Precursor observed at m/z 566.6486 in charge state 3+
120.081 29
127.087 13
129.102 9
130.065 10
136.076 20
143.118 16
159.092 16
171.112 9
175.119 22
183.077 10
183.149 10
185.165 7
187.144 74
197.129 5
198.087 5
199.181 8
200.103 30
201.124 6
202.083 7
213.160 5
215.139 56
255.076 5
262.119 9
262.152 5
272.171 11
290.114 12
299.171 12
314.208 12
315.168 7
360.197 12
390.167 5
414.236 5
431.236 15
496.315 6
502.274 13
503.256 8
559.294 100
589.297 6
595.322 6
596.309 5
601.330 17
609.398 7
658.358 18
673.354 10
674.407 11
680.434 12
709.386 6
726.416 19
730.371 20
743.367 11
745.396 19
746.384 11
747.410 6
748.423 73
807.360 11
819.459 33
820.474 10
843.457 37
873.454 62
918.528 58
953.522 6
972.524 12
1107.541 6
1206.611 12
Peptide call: AQVISNLVGASVGAAGQR
Certainty: 99%
Modifications: none | Molecular formula: C71H124N24O24 | Theoretical neutral mass: 1696.9220 Da | Explained intensity: 34% | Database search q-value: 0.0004 | Protein match: Methylmalonate-semialdehyde dehydrogenase [acylating] (mmsA, P28810) | Residues: 264-281 | Organism: Pseudomonas aeruginosa | Measured neutral mass: 1696.924 Da | Order not fixed by the main ion series: A1-Q2, I4-L7, G9-A10, G16-Q17
Interpreted peaks:
y1	175.119
y3	360.197
y4	431.236
y5	502.274
y6	559.294
y7	658.358
y8	745.396
y10	873.454
y11	972.524
b2	200.103
b3	299.171
b7	726.416
b2-NH3	183.077
b6-H2O	595.322
b6-NH3	596.309
b7-NH3	709.386
internal ISN	315.168
internal VISN	414.236

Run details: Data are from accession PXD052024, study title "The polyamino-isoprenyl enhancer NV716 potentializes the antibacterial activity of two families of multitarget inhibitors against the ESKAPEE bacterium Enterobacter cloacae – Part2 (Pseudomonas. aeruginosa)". The sample was obtained from Pseudomonas aeruginosa BWHPSA046. Conditions of this sample: strain: PAO1; material: total cell lysate; extract: streptavidin enrichment of desthiobiotin-clicked proteins. The proteins were cleaved with trypsin. Acquired on Q Exactive Plus. Fragment m/z values are singly charged equivalents where a charge could be assigned, and as recorded otherwise.